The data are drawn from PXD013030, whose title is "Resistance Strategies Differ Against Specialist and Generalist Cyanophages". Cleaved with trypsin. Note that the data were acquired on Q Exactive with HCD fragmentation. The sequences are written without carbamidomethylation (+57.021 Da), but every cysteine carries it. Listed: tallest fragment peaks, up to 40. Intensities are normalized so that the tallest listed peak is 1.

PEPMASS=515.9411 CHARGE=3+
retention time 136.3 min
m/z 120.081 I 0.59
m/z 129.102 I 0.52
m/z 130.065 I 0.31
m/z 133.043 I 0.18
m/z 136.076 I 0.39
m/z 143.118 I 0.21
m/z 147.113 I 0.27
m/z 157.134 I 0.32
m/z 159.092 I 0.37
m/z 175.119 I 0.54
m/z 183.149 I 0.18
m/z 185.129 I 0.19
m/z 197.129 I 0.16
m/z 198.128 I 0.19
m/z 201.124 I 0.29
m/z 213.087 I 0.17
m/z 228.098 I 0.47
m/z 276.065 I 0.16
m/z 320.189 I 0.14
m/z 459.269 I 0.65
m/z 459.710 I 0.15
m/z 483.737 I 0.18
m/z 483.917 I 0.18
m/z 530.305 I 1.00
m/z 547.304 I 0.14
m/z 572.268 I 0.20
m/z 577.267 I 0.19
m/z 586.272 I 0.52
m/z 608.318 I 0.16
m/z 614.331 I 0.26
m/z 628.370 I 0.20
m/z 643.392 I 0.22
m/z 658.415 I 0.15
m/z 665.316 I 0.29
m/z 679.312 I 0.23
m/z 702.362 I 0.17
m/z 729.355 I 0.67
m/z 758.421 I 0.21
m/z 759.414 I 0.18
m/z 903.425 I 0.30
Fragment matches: 133.04: Imm-C(cam), 175.12: y1, 459.27: y4, 530.31: y5, 628.37: b6, 643.39: y6, 758.42: y7, 903.43: b8
Proposed peptide: ATKDVICDLAGQVR
Assignment confidence: probable, 90%
Mass error: +2.2 ppm
Explained intensity: 28%
Bonds covered: 6 of 13
Measured neutral mass: 1544.801 Da
Residues the ladder does not order: A1-I6, G11-V13